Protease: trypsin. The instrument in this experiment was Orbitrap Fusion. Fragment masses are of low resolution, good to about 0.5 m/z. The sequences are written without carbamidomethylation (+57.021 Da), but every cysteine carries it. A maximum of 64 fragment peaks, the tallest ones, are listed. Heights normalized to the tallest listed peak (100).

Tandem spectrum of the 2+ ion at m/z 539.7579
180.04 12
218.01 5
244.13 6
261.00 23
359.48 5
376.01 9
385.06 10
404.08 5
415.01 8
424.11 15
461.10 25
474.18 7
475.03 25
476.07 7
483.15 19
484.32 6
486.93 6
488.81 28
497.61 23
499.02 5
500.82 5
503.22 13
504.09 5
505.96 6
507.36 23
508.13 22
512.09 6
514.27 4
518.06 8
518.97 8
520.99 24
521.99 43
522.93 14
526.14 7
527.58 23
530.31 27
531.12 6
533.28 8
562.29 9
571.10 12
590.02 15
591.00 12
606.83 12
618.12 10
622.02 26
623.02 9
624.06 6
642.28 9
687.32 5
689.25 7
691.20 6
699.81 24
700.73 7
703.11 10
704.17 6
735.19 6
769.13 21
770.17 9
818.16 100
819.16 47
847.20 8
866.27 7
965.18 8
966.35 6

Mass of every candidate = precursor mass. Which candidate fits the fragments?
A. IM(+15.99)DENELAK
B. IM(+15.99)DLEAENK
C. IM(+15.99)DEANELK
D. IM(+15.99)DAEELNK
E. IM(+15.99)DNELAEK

Answer: B (IM(+15.99)DLEAENK). Per candidate, the matched b and y ions number 7 for A, 11 for B, 8 for C, 7 for D and 6 for E.

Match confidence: 99%
Explained peaks:
m/z 461.10: y4
m/z 590.02: y5
m/z 703.11: y6
m/z 965.18: y8
m/z 483.15: y8^2
m/z 376.01: b3
m/z 618.12: b5
m/z 689.25: b6
m/z 261.00: y2 or b2
m/z 818.16: y7 or b7
m/z 966.35: y8+i